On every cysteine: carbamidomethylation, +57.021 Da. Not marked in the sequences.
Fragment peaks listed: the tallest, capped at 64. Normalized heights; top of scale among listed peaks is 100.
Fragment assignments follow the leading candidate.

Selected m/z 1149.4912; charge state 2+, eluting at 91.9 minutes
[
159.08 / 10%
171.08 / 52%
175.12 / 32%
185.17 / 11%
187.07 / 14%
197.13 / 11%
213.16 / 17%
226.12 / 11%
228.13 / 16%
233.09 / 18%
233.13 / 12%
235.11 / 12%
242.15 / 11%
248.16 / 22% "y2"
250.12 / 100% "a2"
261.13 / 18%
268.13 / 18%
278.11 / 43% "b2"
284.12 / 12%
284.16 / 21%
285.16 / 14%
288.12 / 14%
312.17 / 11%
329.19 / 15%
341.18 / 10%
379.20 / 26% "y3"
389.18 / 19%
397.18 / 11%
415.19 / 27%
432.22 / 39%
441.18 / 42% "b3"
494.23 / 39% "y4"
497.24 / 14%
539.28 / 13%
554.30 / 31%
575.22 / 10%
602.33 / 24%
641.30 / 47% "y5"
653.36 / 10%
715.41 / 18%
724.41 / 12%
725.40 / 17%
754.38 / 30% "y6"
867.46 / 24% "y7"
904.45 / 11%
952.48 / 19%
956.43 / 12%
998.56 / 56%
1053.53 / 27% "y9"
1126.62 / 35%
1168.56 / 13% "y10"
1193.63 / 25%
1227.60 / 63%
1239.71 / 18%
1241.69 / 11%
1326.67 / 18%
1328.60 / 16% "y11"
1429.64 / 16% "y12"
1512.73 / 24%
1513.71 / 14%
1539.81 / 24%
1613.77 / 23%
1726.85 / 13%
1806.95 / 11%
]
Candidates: {"NYYADNQTCDGELLFN(deam)MTK": "confident"}
Monoisotopic mass: 2296.9616 Da; Cleavages seen: 12 of 18; Organism: Homo sapiens; Order not shown by the fragments: N1-Y2, A4-Q7, G11-E12, T18-K19

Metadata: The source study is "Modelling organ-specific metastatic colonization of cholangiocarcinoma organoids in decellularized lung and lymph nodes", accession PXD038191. The biological material was derived from Homo sapiens. Sample details: material: decellularized lung tissue. Digestion enzyme: trypsin. Instrument and fragmentation method: Orbitrap Fusion Lumos, HCD.